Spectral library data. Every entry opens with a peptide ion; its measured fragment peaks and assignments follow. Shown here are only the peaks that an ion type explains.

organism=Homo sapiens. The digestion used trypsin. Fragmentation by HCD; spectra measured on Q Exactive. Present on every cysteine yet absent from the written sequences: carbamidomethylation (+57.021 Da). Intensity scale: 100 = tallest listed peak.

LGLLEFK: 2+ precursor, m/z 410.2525
84.045 Th, 5 imm E-H2O | 84.081 Th, 17 imm K-NH3 | 86.097 Th, 97 imm L/I | 120.081 Th, 28 imm F | 129.102 Th, 27 y1-H2O | 130.086 Th, 12 y1-NH3 | 143.118 Th, 100 a2 | 147.113 Th, 25 y1 |
171.112 Th, 2 b2 | 199.181 Th, 9 int. LL-CO | 215.139 Th, 4 int. LE-CO | 227.175 Th, 5 int. LL | 243.134 Th, 9 int. LE | 256.201 Th, 20 a3 | 276.170 Th, 6 y2-H2O | 284.198 Th, 2 b3 |
294.181 Th, 34 y2 | 356.216 Th, 4 int. LLE | 405.213 Th, 10 y3-H2O | 423.224 Th, 7 y3 | 536.306 Th, 14 y4 | 649.385 Th, 4 y5
Certainty: 98%